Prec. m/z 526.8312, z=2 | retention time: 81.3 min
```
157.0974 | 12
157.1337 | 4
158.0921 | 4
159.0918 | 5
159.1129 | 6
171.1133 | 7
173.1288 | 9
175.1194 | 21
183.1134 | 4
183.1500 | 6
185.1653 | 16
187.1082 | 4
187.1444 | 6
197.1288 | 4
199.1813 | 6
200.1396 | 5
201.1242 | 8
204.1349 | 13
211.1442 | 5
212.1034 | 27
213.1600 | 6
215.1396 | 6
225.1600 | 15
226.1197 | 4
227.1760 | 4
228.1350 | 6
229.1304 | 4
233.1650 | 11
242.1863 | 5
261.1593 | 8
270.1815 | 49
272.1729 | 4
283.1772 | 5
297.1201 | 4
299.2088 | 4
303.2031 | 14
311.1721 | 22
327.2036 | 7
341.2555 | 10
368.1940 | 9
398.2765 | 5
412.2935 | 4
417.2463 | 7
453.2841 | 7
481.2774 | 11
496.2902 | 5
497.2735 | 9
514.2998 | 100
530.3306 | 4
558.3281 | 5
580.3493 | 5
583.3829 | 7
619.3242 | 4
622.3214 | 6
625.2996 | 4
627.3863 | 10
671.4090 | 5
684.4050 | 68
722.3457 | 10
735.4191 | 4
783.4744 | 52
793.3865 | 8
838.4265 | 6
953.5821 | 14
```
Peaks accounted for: 204.1349 is y2; 303.2031 is y3; 417.2463 is y4; 514.2998 is y5; 627.3863 is y6; 684.4050 is y7; 783.4744 is y8; 953.5821 is y10; 157.0974 is b2; 270.1815 is b3; 187.1082 is y2-NH3; 497.2735 is y5-NH3; 242.1863 is a3; 171.1133 is int(GI); 183.1500 is int(LP-CO); 185.1653 is int(IV-CO); 211.1442 is int(LP); 212.1034 is int(PN); 213.1600 is int(IV); 311.1721 is int(PNV); 327.2036 is int(GIVG); 368.1940 is int(PNVG)
Proposed sequence: VGIVGLPNVGK
Est. probability: 0.99
Formula: C48H85N13O13
Mass error: +8.4 ppm
Share of listed intensity explained: 64%
Cleavages seen: 9 of 10
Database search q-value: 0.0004
Residues whose order the peaks leave open: G10-K11

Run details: Enzyme: trypsin. Spectrometer: Q Exactive.